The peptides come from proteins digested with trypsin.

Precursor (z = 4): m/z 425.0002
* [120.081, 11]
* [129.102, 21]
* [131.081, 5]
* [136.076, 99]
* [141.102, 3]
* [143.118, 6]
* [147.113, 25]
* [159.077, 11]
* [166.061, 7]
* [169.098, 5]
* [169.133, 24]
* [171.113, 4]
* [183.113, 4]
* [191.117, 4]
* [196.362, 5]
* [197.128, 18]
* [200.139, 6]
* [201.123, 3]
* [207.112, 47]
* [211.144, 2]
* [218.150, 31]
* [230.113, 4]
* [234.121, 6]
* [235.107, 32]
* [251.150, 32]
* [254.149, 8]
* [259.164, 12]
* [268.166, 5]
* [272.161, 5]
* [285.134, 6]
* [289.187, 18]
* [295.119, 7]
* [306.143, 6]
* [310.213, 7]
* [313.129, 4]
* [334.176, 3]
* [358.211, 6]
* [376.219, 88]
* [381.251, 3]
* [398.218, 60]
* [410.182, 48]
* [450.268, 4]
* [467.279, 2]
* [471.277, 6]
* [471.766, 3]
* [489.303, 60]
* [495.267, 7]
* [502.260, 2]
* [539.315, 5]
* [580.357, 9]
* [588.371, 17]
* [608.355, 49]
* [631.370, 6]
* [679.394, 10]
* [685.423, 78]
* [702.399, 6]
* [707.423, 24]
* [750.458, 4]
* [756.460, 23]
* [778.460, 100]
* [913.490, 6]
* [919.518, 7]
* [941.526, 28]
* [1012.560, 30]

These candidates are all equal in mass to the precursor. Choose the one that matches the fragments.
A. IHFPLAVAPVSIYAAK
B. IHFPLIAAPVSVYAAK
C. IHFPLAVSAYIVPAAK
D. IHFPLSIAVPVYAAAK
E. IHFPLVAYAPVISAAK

Option E. Matched fragment ions of the b and y series: 11 for A, 7 for B, 10 for C, 7 for D and 17 for E.

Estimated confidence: 99%
Fragment matches:
| m/z | ion |
|---|---|
| 147.113 | y1 |
| 218.150 | y2 |
| 289.187 | y3 |
| 376.219 | y4 |
| 489.303 | y5 |
| 588.371 | y6 |
| 685.423 | y7 |
| 756.460 | y8 |
| 919.518 | y9 |
| 251.150 | b2 |
| 398.218 | b3 |
| 495.267 | b4 |
| 608.355 | b5 |
| 707.423 | b6 |
| 778.460 | b7 |
| 941.526 | b8 |
| 1012.560 | b9 |
| 129.102 | y1-H2O |
| 200.139 | y2-H2O |
| 201.123 | y2-NH3 |
| 272.161 | y3-NH3 |
| 358.211 | y4-H2O |
| 467.279 | a4 |
| 580.357 | a5 |
| 131.081 | int. SA-CO |
| 141.102 | int. AP-CO |
| 143.118 | int. VA-CO |
| 159.077 | int. SA |
| 169.098 | int. AP |
| 169.133 | int. PV-CO |
| 171.113 | int. VA |
| 197.128 | int. PV |
| 207.112 | int. AY-CO |
| 211.144 | int. PL |
| 230.113 | int. SAA |
| 235.107 | int. AY |
| 268.166 | int. APV |
| 285.134 | int. HF |
| 306.143 | int. AYA |
| 310.213 | int. PLV |
| 334.176 | int. VAY |
| 381.251 | int. PLVA |
| 539.315 | int. PVISAA |
| 120.081 | imm F |
| 136.076 | imm Y |